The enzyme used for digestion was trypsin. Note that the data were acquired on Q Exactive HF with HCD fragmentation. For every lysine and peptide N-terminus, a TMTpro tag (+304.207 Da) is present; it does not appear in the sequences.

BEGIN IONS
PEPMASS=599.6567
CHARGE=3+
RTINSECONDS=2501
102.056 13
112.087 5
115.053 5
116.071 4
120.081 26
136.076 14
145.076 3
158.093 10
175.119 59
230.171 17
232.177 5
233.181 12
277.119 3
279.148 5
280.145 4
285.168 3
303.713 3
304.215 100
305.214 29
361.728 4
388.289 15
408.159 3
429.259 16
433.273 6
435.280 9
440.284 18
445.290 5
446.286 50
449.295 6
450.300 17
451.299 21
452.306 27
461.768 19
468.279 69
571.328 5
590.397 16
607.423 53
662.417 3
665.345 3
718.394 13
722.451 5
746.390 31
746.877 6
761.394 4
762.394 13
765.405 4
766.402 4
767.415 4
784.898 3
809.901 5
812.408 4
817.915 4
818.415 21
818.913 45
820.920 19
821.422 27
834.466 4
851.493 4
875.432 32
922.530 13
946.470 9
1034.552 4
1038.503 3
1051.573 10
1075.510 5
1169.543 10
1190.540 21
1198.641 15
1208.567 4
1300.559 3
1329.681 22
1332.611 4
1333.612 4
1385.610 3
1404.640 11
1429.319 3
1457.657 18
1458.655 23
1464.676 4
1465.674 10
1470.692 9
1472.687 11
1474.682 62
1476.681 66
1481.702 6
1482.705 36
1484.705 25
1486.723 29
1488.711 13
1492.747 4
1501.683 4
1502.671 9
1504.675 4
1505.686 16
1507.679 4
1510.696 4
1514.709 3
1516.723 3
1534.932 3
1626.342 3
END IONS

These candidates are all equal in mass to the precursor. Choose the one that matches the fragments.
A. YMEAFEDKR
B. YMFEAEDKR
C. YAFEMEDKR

YMFEAEDKR, candidate B.

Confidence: almost certain, 99%
Annotated peaks: {"102.056": "Imm-E", "112.087": "Imm-R-NH3", "120.081": "Imm-F", "136.076": "Imm-Y", "158.093": "y1-NH3", "175.119": "y1", "277.119": "int(FE)", "304.215": "y2++", "305.214": "whole tag", "361.728": "y3++", "408.159": "int(MFE)", "440.284": "a1", "461.768": "y5++", "468.279": "b1", "571.328": "a2", "590.397": "y2-NH3", "607.423": "y2", "665.345": "y8++", "718.394": "a3", "722.451": "y3", "746.390": "b3", "834.466": "y4-NH3", "851.493": "y4", "875.432": "b4", "922.530": "y5", "946.470": "b5", "1034.552": "y6-NH3", "1051.573": "y6", "1075.510": "b6", "1190.540": "b7", "1198.641": "y7", "1329.681": "y8"}